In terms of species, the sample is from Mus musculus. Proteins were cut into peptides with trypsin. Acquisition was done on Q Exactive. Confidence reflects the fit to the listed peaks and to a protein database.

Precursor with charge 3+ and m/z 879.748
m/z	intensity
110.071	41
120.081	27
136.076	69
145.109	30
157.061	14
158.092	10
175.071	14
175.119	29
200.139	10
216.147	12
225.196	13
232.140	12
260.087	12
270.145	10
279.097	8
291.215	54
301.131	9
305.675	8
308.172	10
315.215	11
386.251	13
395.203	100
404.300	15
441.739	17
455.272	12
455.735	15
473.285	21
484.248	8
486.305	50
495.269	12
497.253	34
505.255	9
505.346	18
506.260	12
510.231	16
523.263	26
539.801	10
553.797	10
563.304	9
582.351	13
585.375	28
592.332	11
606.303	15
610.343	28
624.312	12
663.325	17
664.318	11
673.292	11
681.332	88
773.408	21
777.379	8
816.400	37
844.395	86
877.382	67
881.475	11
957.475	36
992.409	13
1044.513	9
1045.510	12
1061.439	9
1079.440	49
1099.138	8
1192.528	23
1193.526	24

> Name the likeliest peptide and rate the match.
{"(+144.10)-YSQTGYLSSSNIISDGFYDYGR": "high"}

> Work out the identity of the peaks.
[(120.081, "immonium F"), (136.076, "immonium Y"), (145.109, "intact tag"), (157.061, "internal-SS-H2O"), (158.092, "y1-NH3+"), (175.071, "internal-SS"), (175.119, "y1+"), (232.140, "y2+"), (260.087, "internal-SDG"), (279.097, "internal-YD"), (308.172, "b1+"), (395.203, "b2+"), (495.269, "a3+"), (505.255, "b3-H2O+"), (510.231, "y4+"), (523.263, "b3+"), (606.303, "b4-H2O+"), (624.312, "b4+"), (663.325, "b5-H2O+"), (673.292, "y5+"), (681.332, "b5+"), (816.400, "a6+"), (844.395, "b6+"), (877.382, "y7+"), (957.475, "b7+"), (992.409, "y8+"), (1044.513, "b8+"), (1045.510, "b8+ isotope"), (1061.439, "y9-H2O+"), (1079.440, "y9+"), (1192.528, "y10+"), (1193.526, "y10+ isotope")]

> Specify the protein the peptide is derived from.
Armadillo repeat-containing protein 3 (Armc3, A2AU72), residues 556 to 577.